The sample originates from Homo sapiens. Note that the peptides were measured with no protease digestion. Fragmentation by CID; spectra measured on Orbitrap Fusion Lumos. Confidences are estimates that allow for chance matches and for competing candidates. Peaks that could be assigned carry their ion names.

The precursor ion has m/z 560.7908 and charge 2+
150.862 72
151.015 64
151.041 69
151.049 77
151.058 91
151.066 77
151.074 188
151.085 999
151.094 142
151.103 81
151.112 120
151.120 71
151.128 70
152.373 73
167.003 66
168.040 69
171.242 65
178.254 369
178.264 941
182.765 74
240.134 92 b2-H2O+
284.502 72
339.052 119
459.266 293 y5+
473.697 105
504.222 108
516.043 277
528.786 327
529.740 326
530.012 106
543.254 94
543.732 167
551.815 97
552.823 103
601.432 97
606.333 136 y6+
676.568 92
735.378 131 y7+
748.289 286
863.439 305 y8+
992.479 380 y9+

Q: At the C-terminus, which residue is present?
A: Alanine (A).

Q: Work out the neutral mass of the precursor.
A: Neutral mass = 2 × (m/z − 1.00728) = 1119.567 Da.

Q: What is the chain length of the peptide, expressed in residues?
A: 10 residues in total.

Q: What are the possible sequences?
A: KEQEFAARAA - very strong, 99%

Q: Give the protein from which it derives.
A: Band 4.1-like protein 3 (EPB41L3, Q9Y2J2), residues 65 to 74.

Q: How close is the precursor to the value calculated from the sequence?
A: From the calculated m/z, 560.7909, an error of -0.2 ppm follows.

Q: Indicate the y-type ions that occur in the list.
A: y5, y6, y7, y8 and y9.

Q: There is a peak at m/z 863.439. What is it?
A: The identity of the m/z 863.439 peak is y8+: the last 8 residues (QEFAARAA), charge 1+.